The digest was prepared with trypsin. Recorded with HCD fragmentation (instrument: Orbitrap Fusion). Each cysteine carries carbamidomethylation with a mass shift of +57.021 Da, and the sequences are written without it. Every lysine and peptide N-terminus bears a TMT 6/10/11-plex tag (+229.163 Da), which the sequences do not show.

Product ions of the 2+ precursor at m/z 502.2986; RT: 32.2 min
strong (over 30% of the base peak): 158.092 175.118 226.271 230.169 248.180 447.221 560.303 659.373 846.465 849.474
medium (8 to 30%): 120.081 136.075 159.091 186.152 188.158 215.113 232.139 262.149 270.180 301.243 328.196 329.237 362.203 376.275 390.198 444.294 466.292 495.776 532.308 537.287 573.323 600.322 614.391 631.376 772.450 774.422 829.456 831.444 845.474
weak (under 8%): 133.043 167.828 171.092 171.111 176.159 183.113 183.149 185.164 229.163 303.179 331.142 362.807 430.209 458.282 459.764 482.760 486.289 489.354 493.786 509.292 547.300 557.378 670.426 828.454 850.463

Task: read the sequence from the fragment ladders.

Since the precursor at m/z 502.2986 has charge 2+, its neutral mass is 1002.583 Da.

y ladder from the C-terminus, baseline water + proton = 19.018:
y1 175.118: +156.100 = R
y2 232.139: +57.021 = G
y4 444.294: +212.155 = a mass that would fit L/I + V
y5 557.378: +113.084 = L/I
y6 614.391: +57.013 = G
How far from the last y ion to MH+? 389.20 = C(+57.02) with the terminal +229.16

b series, N-terminal end first, starting from the mass of a proton (1.007):
b1 390.198: +389.191 = C(+57.02) with the terminal +229.16
b2 447.221: +57.023 = G
b3 560.303: +113.082 = L/I
b4 659.373: +99.070 = V
b5 772.450: +113.077 = L/I
Last b -> MH+ - H2O (whole peptide): 213.13 = a mass that would fit G + R, or N + V

The peptide matched here is CGLVIGR; its mass is calculated as 1002.585 Da. The masses do not tell L from I, so that choice is not read from the ladders.

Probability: 99%
Fragment ions: 175.118 [y1] | 232.139 [y2] | 444.294 [y4] | 557.378 [y5] | 614.391 [y6] | 390.198 [b1] | 447.221 [b2] | 560.303 [b3] | 659.373 [b4] | 772.450 [b5] | 158.092 [y1-NH3] | 215.113 [y2-NH3] | 328.196 [y3-NH3] | 362.203 [a1] | 532.308 [a3] | 631.376 [a4] | 493.786 [precursor-NH3++] | 171.111 [GL internal] | 270.180 [GLV internal] | 133.043 [imm C(cam)] | 230.169 [intact tag]